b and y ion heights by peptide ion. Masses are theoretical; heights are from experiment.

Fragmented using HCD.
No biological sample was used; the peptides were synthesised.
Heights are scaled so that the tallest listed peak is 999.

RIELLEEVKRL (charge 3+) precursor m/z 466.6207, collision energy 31
258.187/100 y4++
270.192/40 b2+
288.203/80 y2+
322.708/20 y5++
387.229/60 y6++
399.235/470 b3+
416.298/290 y3+
443.771/30 y7++
512.319/999 b4+
515.366/320 y4+
625.403/460 b5+
644.409/470 y5+
754.446/250 b6+
773.452/460 y6+
883.488/140 b7+
886.536/50 y7+

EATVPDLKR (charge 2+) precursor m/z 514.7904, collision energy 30
175.119/50 y1+
201.087/60 b2+
302.135/120 b3+
314.692/180 y5++
364.227/30 y6++
414.751/20 y7++
416.298/90 y3+
450.269/20 y8++
531.325/20 y4+
628.378/999 y5+
727.446/80 y6+
828.494/120 y7+

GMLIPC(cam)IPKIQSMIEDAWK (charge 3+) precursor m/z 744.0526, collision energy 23
189.069/30 b2+
302.153/290 b3+
415.237/150 b4+
723.376/30 y12++
908.460/999 y15++
965.002/50 y16++
1021.544/40 y17++

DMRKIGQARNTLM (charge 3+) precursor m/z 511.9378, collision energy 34
150.058/869 y1+
247.075/20 b2+
263.142/70 y2+
322.681/70 b5++
351.192/30 b6++
403.176/50 b3+
415.221/749 b7++
528.790/80 b9++
531.271/110 b4+
585.812/160 b10++
634.334/40 y5+
636.336/999 b11++
644.355/70 b5+
692.878/649 b12++
701.376/20 b6+
705.371/120 y6+
833.430/30 y7+
890.451/100 y8+

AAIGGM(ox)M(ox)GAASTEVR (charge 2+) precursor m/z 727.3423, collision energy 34
143.081/130 b2+
175.119/290 y1+
256.166/80 b3+
274.187/529 y2+
313.187/60 b4+
370.208/30 b5+
403.230/140 y3+
469.224/90 y9++
504.278/220 y4+
517.244/50 b6+
542.742/170 y10++
571.252/60 y11++
591.310/599 y5+
599.763/130 y12++
656.305/190 y13++
662.347/819 y6+
691.824/10 y14++
721.301/20 b8+
733.384/310 y7+
790.405/999 y8+
792.338/20 b9+
937.441/350 y9+
1084.476/30 y10+
1141.498/70 y11+
1180.497/10 b13+
1198.519/210 y12+
1311.603/20 y13+

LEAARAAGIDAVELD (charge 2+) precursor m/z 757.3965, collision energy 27
134.045/260 y1+
243.134/330 b2+
247.129/639 y2+
314.171/40 b3+
376.171/190 y3+
385.208/10 b4+
427.248/30 b9++
475.240/50 y4+
484.762/480 b10++
520.280/999 b11++
541.309/70 b5+
569.814/430 b12++
612.346/70 b6+
634.336/460 b13++
661.304/20 y6+
683.383/190 b7+
690.878/30 b14++
740.405/80 b8+
853.489/320 b9+
968.516/230 b10+
1039.553/589 b11+
1129.585/10 y11+
1138.621/639 b12+
1200.622/10 y12+
1267.664/719 b13+
1271.659/40 y13+

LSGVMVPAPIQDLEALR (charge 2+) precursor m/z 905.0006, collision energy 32
175.119/20 y1+
201.123/20 b2+
258.145/30 b3+
357.213/70 b4+
359.240/20 y3+
488.254/90 b5+
527.798/60 y9++
587.322/50 b6+
601.367/60 y5+
611.843/40 y11++
661.377/20 y12++
716.394/10 y6+
844.452/20 y7+
1054.589/90 y9+
1125.626/30 y10+
1222.679/999 y11+
1321.747/70 y12+
1452.788/70 y13+

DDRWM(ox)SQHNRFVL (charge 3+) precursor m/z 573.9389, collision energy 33
132.102/769 y1+
231.061/90 b2+
231.170/140 y2+
360.642/150 b5++
387.162/240 b3+
393.224/709 y6++
404.158/110 b6++
500.770/60 y8++
534.340/230 y4+
536.717/110 b8++
573.242/210 b4+
593.738/50 b9++
648.383/999 y5+
667.327/70 y10++
671.789/340 b10++
720.277/210 b5+
745.323/320 b11++
785.442/839 y6+
794.857/190 b12++
807.309/130 b6+
913.500/60 y7+
935.368/190 b7+
1000.532/70 y8+

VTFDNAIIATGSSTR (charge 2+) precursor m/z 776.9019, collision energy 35
175.119/120 y1+
201.123/190 b2+
276.167/30 y2+
363.199/40 y3+
450.231/40 y4+
463.219/50 b4+
507.252/210 y5+
577.262/20 b5+
608.300/290 y6+
648.299/100 b6+
679.337/679 y7+
761.383/20 b7+
792.421/999 y8+
905.505/519 y9+
976.542/190 y10+
1090.585/150 y11+
1205.612/160 y12+
1352.680/100 y13+
1453.728/20 y14+